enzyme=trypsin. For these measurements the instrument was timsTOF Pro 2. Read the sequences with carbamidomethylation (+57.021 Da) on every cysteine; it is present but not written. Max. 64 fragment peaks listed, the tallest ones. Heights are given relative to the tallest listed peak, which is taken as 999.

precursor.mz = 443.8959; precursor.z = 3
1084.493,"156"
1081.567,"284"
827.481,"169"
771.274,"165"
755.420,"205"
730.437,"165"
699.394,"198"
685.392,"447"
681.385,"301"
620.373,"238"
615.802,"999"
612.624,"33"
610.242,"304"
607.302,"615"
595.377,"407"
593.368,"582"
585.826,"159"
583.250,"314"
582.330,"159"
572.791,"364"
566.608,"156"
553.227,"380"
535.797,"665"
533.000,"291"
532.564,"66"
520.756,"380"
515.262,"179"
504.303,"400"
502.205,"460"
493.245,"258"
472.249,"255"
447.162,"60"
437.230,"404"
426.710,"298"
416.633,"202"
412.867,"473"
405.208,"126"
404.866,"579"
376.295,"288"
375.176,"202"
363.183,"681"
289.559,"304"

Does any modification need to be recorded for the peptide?
Modifications to report: none.

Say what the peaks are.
[(615.802, "y10++"), (535.797, "y9++"), (607.302, "y10-NH3++"), (593.368, "y5+"), (827.481, "y7+"), (730.437, "y6+"), (1084.493, "b9+")]

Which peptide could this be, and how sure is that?
VCDQPHPLHVK
Posterior probability: 99%

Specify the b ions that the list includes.
b9.

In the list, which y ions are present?
y5, y6, y7, y9 and y10.

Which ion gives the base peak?
The ion observed at m/z 615.802 is y10++. It represents the last 10 residues (CDQPHPLHVK), charge 2+.

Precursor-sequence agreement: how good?
The deviation from the calculated m/z of 443.8959 is -0.1 ppm.